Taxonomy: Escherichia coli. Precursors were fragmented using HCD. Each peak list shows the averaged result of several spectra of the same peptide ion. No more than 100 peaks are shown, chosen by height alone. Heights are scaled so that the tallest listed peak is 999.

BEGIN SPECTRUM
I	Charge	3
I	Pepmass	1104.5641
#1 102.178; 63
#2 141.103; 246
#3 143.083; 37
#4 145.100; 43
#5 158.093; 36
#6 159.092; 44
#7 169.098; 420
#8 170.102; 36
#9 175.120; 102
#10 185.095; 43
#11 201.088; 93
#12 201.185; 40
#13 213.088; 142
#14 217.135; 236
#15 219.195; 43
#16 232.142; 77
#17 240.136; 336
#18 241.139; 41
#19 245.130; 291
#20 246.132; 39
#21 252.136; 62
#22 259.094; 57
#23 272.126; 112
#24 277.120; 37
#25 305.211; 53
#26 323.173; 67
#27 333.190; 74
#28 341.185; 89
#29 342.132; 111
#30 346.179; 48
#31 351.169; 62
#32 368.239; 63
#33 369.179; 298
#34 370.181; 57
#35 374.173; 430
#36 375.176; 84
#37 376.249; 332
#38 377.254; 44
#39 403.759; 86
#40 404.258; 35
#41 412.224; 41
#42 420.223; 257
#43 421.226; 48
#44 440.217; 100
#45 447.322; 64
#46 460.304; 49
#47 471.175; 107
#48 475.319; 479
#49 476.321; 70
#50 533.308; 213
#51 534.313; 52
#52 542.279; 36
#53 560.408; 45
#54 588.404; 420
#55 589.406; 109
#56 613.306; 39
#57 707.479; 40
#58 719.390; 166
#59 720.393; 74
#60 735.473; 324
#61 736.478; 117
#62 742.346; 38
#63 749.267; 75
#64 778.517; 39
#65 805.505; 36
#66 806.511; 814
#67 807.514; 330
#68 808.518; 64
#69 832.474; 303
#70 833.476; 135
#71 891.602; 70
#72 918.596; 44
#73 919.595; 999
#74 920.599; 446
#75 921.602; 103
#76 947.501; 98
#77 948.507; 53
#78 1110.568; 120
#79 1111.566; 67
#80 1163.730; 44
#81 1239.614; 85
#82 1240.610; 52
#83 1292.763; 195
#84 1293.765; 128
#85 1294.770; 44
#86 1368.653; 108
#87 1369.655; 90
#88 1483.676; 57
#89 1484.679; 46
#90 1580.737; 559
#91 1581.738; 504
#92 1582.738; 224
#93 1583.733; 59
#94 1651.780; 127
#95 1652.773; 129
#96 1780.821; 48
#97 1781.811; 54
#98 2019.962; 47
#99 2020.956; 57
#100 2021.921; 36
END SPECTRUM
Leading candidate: [+304.2054]-AVIFALPFEPAAEAPDEEYDLWLSTGR [99%]
PTMs: an iTRAQ 8-plex tag on the N-terminus; Calculated mass: 3310.6705 Da; Explained intensity: 93%; Protein: Periplasmic nitrate reductase (napA, P33937)
Fragment assignments: 141.103 -> int PA-CO, 143.083 -> int AA, 158.093 -> y1-NH3, 159.092 -> Imm-W, 169.098 -> int PA, 170.102 -> int PA M+1, 175.120 -> y1, 185.095 -> int PD-CO, 201.088 -> int AE, 213.088 -> int PD, 217.135 -> int PF-CO, 232.142 -> y2, 240.136 -> int PAA, 241.139 -> int PAA M+1, 245.130 -> int PF, 246.132 -> int PF M+1, 259.094 -> int EE, 272.126 -> int AAE, 277.120 -> int FE, 305.211 -> cleaved tag, 333.190 -> y3, 342.132 -> int PDE, 369.179 -> int EPAA, 370.181 -> int EPAA M+1, 374.173 -> int PFE, 375.176 -> int PFE M+1, 376.249 -> b1, 377.254 -> b1 M+1, 420.223 -> y4, 421.226 -> y4 M+1, 440.217 -> int PAAEA, 447.322 -> a2, 471.175 -> int PDEE, 475.319 -> b2, 476.321 -> b2 M+1, 533.308 -> y5, 534.313 -> y5 M+1, 560.408 -> a3, 588.404 -> b3, 589.406 -> b3 M+1, 613.306 -> int PFEPAA, 707.479 -> a4, 719.390 -> y6, 720.393 -> y6 M+1, 735.473 -> b4, 736.478 -> b4 M+1, 742.346 -> y12^2+, 749.267 -> int PDEEYD, 778.517 -> a5, 806.511 -> b5, 807.514 -> b5 M+1, 808.518 -> b5 M+2, 832.474 -> y7, 833.476 -> y7 M+1, 891.602 -> a6, 919.595 -> b6, 920.599 -> b6 M+1, 921.602 -> b6 M+2, 947.501 -> y8, 948.507 -> y8 M+1, 1110.568 -> y9, 1111.566 -> y9 M+1, 1163.730 -> b8, 1239.614 -> y10, 1240.610 -> y10 M+1, 1292.763 -> b9, 1293.765 -> b9 M+1, 1294.770 -> b9 M+2, 1368.653 -> y11, 1369.655 -> y11 M+1, 1483.676 -> y12, 1484.679 -> y12 M+1, 1580.737 -> y13, 1581.738 -> y13 M+1, 1582.738 -> y13 M+2, 1583.733 -> y13 M+3, 1651.780 -> y14, 1652.773 -> y14 M+1, 1780.821 -> y15, 1781.811 -> y15 M+1, 2019.962 -> y18, 2020.956 -> y18 M+1